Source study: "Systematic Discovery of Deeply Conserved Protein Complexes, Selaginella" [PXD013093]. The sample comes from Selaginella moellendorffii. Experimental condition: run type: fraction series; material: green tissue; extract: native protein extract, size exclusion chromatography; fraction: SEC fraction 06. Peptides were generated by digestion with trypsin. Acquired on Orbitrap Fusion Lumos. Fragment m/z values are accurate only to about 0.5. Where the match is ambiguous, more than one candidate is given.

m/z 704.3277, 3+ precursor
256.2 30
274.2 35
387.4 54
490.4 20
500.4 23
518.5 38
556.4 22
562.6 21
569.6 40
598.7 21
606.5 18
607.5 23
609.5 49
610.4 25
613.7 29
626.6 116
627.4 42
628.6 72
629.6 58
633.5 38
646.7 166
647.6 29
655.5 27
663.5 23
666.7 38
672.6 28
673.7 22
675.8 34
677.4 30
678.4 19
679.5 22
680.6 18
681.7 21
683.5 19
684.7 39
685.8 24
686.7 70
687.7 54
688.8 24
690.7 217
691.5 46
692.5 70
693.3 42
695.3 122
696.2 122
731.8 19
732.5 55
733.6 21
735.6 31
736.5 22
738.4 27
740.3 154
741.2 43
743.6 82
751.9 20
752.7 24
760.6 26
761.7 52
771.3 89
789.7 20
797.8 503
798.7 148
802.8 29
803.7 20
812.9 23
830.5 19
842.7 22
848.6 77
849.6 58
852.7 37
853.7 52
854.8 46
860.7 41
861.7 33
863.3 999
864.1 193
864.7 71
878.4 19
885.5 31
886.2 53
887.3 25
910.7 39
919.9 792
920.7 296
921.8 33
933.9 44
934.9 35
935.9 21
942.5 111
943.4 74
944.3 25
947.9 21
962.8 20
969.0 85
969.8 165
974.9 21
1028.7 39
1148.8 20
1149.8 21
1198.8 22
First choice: SSVLMDVKPWDDETDM[+15.9949]VK
Conf.: 99%
Lower-ranked matches: none found
Elemental formula: C90H143N21O33S2; Theoretical neutral mass: 2109.9599 Da; Cleavages seen: 8 of 17; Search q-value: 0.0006; Precursor neutral mass: 2109.961 Da
Identified fragments:
- y6, 738.4
- y10++, 626.6
- y11++, 690.7
- y12++, 740.3
- y13++, 797.8
- y14++, 863.3
- y15++, 919.9
- y16++, 969.0
- y16+++, 646.7
- b3, 274.2
- b4, 387.4